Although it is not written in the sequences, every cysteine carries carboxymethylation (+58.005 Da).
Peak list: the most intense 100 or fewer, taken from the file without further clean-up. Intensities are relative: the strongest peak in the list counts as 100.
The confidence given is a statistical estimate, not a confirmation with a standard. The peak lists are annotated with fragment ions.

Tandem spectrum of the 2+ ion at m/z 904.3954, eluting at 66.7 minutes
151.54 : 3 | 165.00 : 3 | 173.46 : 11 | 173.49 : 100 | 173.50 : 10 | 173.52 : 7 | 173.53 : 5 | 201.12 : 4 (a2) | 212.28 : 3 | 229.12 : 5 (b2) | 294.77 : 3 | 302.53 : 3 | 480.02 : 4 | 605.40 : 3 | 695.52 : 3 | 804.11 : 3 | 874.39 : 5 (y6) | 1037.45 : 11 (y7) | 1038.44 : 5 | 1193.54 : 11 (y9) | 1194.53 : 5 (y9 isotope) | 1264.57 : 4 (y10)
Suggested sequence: VEAEDAGVYYCQQFK, 0.90
Explained intensity: 21%; Backbone bonds with an ion: 5 of 14; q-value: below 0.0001; Order not shown by the fragments: V1-E2, A3-D5, G7-V8, Y10-K15

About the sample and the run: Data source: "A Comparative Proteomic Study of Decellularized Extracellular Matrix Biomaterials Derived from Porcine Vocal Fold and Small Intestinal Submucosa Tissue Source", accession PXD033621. The analysed material came from Sus scrofa. Cleavage enzyme: trypsin. Source instrument: Orbitrap Fusion.